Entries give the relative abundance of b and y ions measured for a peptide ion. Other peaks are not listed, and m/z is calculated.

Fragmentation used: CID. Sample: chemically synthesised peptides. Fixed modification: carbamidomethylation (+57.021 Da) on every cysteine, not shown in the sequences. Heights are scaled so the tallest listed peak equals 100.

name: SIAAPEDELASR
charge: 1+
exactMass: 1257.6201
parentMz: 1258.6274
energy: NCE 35
m_z: [446.272, 575.315, 690.342, 813.362, 819.384, 916.437, 926.447, 987.474, 997.484, 1058.511, 1171.595]
y: [16, 100, 29, 2, 2, 28, 2, 21, 1, 15, 2]
annotation: ["y4+", "y5+", "y6+", "b8+", "y7+", "y8+", "b9+", "y9+", "b10+", "y10+", "y11+"]

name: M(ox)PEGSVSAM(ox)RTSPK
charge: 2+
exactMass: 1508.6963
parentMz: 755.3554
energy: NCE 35
m_z: [244.166, 245.095, 331.198, 374.138, 431.159, 432.245, 447.229, 518.192, 540.279, 568.790, 588.346, 590.260, 617.260, 633.311, 682.303, 704.292, 735.382, 806.419, 893.451, 992.519, 1078.466, 1079.551, 1136.573, 1179.513, 1265.615, 1266.545, 1362.668, 1363.598]
y: [35, 15, 20, 35, 10, 15, 5, 20, 5, 45, 20, 5, 20, 95, 55, 15, 20, 25, 100, 30, 15, 30, 95, 10, 15, 80, 10, 5]
annotation: ["y2+", "b2+", "y3+", "b3+", "b4+", "y4+", "y8++", "b5+", "y10++", "y11++", "y5+", "b11++", "b6+", "y12++", "b13++", "b7+", "y6+", "y7+", "y8+", "y9+", "b10+", "y10+", "y11+", "b11+", "y12+", "b12+", "y13+", "b13+"]

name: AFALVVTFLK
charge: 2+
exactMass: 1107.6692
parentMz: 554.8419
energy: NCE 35
m_z: [219.113, 260.197, 290.150, 403.234, 407.265, 410.271, 445.789, 502.302, 508.313, 519.323, 601.371, 607.381, 702.419, 706.450, 819.534, 849.487, 890.571, 962.571]
y: [32, 5, 45, 42, 33, 4, 7, 71, 52, 32, 36, 96, 27, 97, 49, 7, 100, 27]
annotation: ["b2+", "y2+", "b3+", "b4+", "y3+", "y7++", "y8++", "b5+", "y4+", "y9++", "b6+", "y5+", "b7+", "y6+", "y7+", "b8+", "y8+", "b9+"]

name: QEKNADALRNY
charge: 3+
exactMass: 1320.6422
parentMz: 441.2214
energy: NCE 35
m_z: [182.081, 283.158, 296.124, 318.677, 343.659, 376.190, 379.177, 435.719, 452.225, 513.770, 532.778, 565.309, 570.791, 571.283, 636.346]
y: [3, 2, 1, 3, 2, 1, 2, 100, 8, 1, 2, 7, 2, 2, 6]
annotation: ["y1+", "y4++", "y2+", "y5++", "b6++", "y6++", "b7++", "b8++", "y3+", "b9++", "y9++", "y4+", "b10++", "b5+", "y5+"]

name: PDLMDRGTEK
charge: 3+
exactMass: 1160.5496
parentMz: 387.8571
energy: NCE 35
m_z: [147.113, 213.087, 276.155, 295.666, 326.171, 353.180, 364.673, 377.203, 418.700, 434.225, 443.708, 457.212, 475.242, 508.229, 532.756, 572.238, 590.326, 705.353, 886.409]
y: [9, 20, 1, 13, 7, 5, 3, 2, 19, 5, 7, 2, 94, 20, 100, 5, 5, 1, 1]
annotation: ["y1+", "b2+", "y2+", "y5++", "b3+", "y6++", "b6++", "y3+", "y7++", "y4+", "b8++", "b4+", "y8++", "b9++", "y9++", "b5+", "y5+", "y6+", "b8+"]

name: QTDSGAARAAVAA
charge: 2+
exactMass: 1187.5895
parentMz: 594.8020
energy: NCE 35
m_z: [230.114, 331.198, 402.235, 429.707, 432.173, 465.225, 489.194, 514.760, 530.773, 550.278, 558.336, 560.231, 629.373, 631.268, 700.410, 757.432, 787.369, 844.464, 858.406, 959.490, 1028.512]
y: [5, 3, 5, 8, 3, 18, 3, 95, 3, 100, 13, 5, 16, 3, 8, 16, 8, 16, 8, 21, 16]
annotation: ["b2+", "y4+", "y5+", "b9++", "b4+", "b10++", "b5+", "b11++", "y12++", "b12++", "y6+", "b6+", "y7+", "b7+", "y8+", "y9+", "b8+", "y10+", "b9+", "y11+", "b11+"]

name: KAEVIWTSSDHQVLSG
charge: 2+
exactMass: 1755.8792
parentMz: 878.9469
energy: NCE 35
m_z: [329.182, 428.250, 458.250, 515.744, 541.334, 627.809, 640.341, 691.839, 714.859, 727.414, 741.373, 755.368, 779.381, 797.915, 814.899, 828.461, 841.431, 842.400, 915.493, 929.432, 1002.525, 1030.480, 1117.552, 1216.559, 1254.611, 1329.643, 1382.670, 1428.712, 1481.738, 1557.754, 1628.792]
y: [1, 6, 2, 1, 12, 6, 14, 28, 3, 25, 75, 5, 3, 100, 14, 9, 49, 12, 4, 13, 2, 11, 7, 22, 7, 9, 3, 2, 3, 1, 1]
annotation: ["b3+", "b4+", "b8++", "y10++", "b5+", "b11++", "y6+", "b12++", "y13++", "b6+", "b13++", "y7+", "y14++", "b14++", "y15++", "b7+", "b15++", "y8+", "b8+", "y9+", "b9+", "y10+", "b10+", "y11+", "b11+", "y12+", "b12+", "y13+", "b13+", "y14+", "y15+"]

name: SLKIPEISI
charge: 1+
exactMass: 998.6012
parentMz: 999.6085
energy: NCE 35
m_z: [329.218, 332.218, 442.302, 539.355, 558.313, 668.398, 671.397, 781.482, 799.492, 868.514]
y: [4, 2, 43, 1, 100, 28, 22, 79, 20, 29]
annotation: ["b3+", "y3+", "b4+", "b5+", "y5+", "b6+", "y6+", "b7+", "y7+", "b8+"]

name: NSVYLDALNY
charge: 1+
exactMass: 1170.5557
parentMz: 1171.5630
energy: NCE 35
m_z: [409.208, 464.214, 480.245, 577.298, 595.272, 692.325, 708.356, 763.362, 871.420, 876.446, 970.488, 990.489, 1057.520]
y: [3, 3, 2, 11, 7, 22, 20, 43, 33, 100, 7, 71, 2]
annotation: ["y3+", "b4+", "y4+", "b5+", "y5+", "b6+", "y6+", "b7+", "y7+", "b8+", "y8+", "b9+", "y9+"]

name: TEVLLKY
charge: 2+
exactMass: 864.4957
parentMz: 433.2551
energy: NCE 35
m_z: [182.081, 231.098, 310.176, 330.166, 342.718, 423.260, 443.250, 536.344, 556.334, 635.413, 684.429, 764.455]
y: [43, 63, 14, 21, 13, 16, 9, 35, 37, 100, 44, 2]
annotation: ["y1+", "b2+", "y2+", "b3+", "b6++", "y3+", "b4+", "y4+", "b5+", "y5+", "b6+", "y6+"]

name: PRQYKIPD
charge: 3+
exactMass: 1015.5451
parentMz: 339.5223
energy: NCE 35
m_z: [127.584, 134.045, 191.614, 231.098, 254.161, 273.145, 318.174, 344.182, 382.220, 393.735, 442.261, 460.253, 472.277, 545.283, 635.340, 673.378]
y: [3, 14, 3, 44, 22, 2, 5, 2, 11, 100, 58, 40, 8, 10, 3, 7]
annotation: ["b2++", "y1+", "b3++", "y2+", "b2+", "b4++", "y5++", "y3+", "b3+", "b6++", "b7++", "y7++", "y4+", "b4+", "y5+", "b5+"]